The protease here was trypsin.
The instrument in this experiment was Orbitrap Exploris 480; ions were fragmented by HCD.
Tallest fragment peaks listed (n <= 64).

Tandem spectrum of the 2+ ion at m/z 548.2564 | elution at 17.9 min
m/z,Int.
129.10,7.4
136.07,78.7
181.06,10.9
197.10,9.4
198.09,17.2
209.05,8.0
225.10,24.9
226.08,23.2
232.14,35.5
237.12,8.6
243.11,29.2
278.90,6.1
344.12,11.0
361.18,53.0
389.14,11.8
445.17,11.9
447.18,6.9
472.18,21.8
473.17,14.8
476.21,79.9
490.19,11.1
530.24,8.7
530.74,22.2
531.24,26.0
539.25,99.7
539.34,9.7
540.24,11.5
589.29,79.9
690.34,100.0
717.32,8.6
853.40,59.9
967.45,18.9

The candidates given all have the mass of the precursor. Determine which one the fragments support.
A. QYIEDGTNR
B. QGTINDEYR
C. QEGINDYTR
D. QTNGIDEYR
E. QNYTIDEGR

Answer: E, QNYTIDEGR.

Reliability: secure
Explained peaks: [(232.14, "y2"), (361.18, "y3"), (476.21, "y4"), (589.29, "y5"), (690.34, "y6"), (853.40, "y7"), (967.45, "y8"), (243.11, "b2"), (225.10, "b2-H2O"), (226.08, "b2-NH3"), (389.14, "b3-NH3"), (490.19, "b4-NH3"), (717.32, "b6-H2O"), (539.25, "p-H2O 2+"), (136.07, "Imm-Y")]